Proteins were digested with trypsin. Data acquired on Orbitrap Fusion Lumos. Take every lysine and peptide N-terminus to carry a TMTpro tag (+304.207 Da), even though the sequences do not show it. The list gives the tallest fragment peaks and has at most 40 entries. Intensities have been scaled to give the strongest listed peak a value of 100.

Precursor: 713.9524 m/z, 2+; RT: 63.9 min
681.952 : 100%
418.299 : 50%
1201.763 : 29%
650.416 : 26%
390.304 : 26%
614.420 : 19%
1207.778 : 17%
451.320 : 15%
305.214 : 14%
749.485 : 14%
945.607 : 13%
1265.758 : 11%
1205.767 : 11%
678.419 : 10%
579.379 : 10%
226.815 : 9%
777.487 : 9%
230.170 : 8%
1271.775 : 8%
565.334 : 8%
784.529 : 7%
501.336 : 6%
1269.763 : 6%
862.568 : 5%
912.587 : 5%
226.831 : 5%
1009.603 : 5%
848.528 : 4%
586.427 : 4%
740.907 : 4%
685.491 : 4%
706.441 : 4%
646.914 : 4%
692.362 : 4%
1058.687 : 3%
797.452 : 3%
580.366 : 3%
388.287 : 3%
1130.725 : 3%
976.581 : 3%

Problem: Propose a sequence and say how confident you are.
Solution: {"IM(ox)LVAQK": "99%"}

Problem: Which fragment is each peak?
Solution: y1 at 451.320 | y2 at 579.379 | y3 at 650.416 | y4 at 749.485 | y5 at 862.568 | y6 at 1009.603 | b1 at 418.299 | b2 at 565.334 | b3 at 678.419 | b4 at 777.487 | b5 at 848.528 | b6 at 976.581 | y6-CH4SO at 945.607 | b2-CH4SO at 501.336 | b3-CH4SO at 614.420 | b5-CH4SO at 784.529 | b6-CH4SO at 912.587 | a1 at 390.304 | parent-CH4SO 2+ at 681.952 | cleaved tag at 305.214